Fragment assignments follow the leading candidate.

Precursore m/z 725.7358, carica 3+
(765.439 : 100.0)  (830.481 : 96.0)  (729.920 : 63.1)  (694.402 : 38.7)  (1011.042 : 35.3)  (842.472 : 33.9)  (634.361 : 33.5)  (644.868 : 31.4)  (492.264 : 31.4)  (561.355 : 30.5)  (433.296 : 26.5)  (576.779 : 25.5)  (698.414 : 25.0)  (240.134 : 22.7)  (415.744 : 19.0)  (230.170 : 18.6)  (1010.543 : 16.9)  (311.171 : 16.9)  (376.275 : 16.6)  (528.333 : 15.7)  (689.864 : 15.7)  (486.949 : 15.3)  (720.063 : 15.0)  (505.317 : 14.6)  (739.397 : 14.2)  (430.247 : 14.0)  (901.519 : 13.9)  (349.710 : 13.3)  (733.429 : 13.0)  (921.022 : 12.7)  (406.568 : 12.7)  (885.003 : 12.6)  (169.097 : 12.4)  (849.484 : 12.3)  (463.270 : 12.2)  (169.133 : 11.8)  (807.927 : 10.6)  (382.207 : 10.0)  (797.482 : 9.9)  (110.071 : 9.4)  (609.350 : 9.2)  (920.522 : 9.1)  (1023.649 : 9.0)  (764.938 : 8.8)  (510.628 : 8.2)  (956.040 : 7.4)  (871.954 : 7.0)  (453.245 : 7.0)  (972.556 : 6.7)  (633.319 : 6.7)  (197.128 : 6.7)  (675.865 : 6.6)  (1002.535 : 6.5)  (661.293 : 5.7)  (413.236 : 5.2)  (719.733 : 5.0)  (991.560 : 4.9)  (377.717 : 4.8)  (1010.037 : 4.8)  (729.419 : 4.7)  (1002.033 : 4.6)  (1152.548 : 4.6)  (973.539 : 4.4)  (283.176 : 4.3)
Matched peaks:
| m/z | ion |
|---|---|
| 376.275 | y1 +K(tmt) |
| 433.296 | y2 +G |
| 561.355 | y3 +Q |
| 698.414 | y4 +H |
| 349.710 | y4++ |
| 797.482 | y5 +V |
| 1023.649 | y7 +LI |
| 634.361 | y9++ +ED |
| 842.472 | y12++ +YRP |
| 492.264 | b2 +(tmt)-FD |
| 1152.548 | b7 |
| 576.779 | b7++ |
| 633.319 | b8++ +L |
| 689.864 | b9++ +I |
| 739.397 | b10++ +V |
| 807.927 | b11++ +H |
| 871.954 | b12++ +Q |
| 719.733 | precursor-H2O+++ |
| 720.063 | precursor-NH3+++ |
| 110.071 | Imm-H |
| 230.170 | intact tag |
Ranking:
1. (tmt)-FDYRPEDLIVHQGK(tmt) (0.99)
Chemical formula: C94[13C]8H157N23[15N]2O27; Precursor mass error: -1.6 ppm; Bonds covered: 9 of 13; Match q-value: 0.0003; Protein match: Formate dehydrogenase (FDH, G0SGU4); Location: 340-353; Protein's organism: Chaetomium thermophilum; Observed mass: 2174.186 Da

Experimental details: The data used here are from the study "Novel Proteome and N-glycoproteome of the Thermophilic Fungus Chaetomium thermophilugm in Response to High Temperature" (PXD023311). Taxonomy: Thermochaetoides thermophila. Sample conditions: strain: CGMCC 3.17990; material: mycelium; medium: CCM medium; time: 3 days growth; temperature: 30, 50 and 55 °C mixed in one TMT set; fraction: 6. The enzyme used for digestion was trypsin. Spectra were recorded on Q Exactive Plus using HCD fragmentation.